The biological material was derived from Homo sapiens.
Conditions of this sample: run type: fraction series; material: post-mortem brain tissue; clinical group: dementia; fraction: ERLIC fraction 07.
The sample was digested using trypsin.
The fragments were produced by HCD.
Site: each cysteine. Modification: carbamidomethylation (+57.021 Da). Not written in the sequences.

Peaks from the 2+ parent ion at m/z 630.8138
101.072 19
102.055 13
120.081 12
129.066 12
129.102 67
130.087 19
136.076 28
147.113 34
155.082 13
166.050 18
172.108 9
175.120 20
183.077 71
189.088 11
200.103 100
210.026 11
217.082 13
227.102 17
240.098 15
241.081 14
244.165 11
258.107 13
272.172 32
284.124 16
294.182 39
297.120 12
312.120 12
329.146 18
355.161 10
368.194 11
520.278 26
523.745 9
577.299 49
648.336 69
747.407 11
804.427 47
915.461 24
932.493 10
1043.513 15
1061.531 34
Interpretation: AQEQGVAGPEFK (near certain)
Mods: none | Molecular formula: C55H85N15O19 | Theoretical neutral mass: 1259.6146 Da | Error: -1.2 ppm | Explained intensity: 81% | Organism: Homo sapiens | Precursor neutral mass: 1259.613 Da
Peak identities: Imm-Q = 101.072; Imm-E = 102.055; Imm-F = 120.081; int(AG) = 129.066; y1-H2O = 129.102; y1-NH3 = 130.087; y1 = 147.113; int(GP) = 155.082; a2 = 172.108; b2-NH3 = 183.077; b2 = 200.103; int(PE) = 227.102; int(QE-H2O) = 240.098; int(QE) = 258.107; int(GPE) = 284.124; y2 = 294.182; b3-NH3 = 312.120; b3 = 329.146; int(AGPE) = 355.161; y4 = 520.278; y5 = 577.299; y6 = 648.336; y7 = 747.407; y8 = 804.427; y9-NH3 = 915.461; y9 = 932.493; y10-H2O = 1043.513; y10 = 1061.531